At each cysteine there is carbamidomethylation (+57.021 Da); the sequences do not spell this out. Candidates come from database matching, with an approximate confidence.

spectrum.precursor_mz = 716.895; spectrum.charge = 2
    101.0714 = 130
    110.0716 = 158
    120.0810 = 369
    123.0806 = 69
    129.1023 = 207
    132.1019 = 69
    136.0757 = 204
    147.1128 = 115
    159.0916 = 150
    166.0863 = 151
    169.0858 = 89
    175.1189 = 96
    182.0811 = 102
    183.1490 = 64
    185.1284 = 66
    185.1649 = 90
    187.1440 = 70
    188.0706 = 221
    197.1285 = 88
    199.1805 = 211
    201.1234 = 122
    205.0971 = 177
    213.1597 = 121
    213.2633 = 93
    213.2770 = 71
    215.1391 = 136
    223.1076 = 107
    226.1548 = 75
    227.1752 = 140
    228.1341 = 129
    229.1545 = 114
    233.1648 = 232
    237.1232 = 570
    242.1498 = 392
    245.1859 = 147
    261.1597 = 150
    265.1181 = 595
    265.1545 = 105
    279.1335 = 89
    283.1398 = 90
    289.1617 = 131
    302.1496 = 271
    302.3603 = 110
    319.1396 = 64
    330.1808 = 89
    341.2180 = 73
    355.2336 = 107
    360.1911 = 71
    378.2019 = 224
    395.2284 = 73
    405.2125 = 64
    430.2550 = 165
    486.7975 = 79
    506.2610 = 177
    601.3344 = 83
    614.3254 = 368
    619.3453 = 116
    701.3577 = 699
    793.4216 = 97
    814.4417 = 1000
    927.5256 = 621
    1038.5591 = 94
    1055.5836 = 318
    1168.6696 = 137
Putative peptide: TYLQIISPVENR - firm
Formula: C64H105N17O20
Monoisotopic mass: 1431.7722 Da
Intensity explained: 58%
Bonds covered: 8 of 11
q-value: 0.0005
Measured neutral mass: 1431.775 Da
Specificity: one end was not made by the enzyme
Order not shown by the fragments: T1-Y2, P8-E10
Fragment ions:
101.0714: Q immonium
136.0757: Y immonium
175.1189: y1
197.1285: int PV
199.1805: int II-CO
201.1234: int IS
227.1752: int II
237.1232: a2
242.1498: int LQ
265.1181: b2
289.1617: y2
355.2336: int LQI
360.1911: b3-H2O
378.2019: b3
405.2125: int YLQ
506.2610: b4
601.3344: b5-H2O
614.3254: y5
619.3453: b5
701.3577: y6
814.4417: y7
927.5256: y8
1038.5591: y9-NH3
1055.5836: y9
1168.6696: y10

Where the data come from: This sample is of Legionella pneumophila origin. The digesting enzyme was trypsin. The mass spectrometer used was Q Exactive, with HCD as the fragmentation method.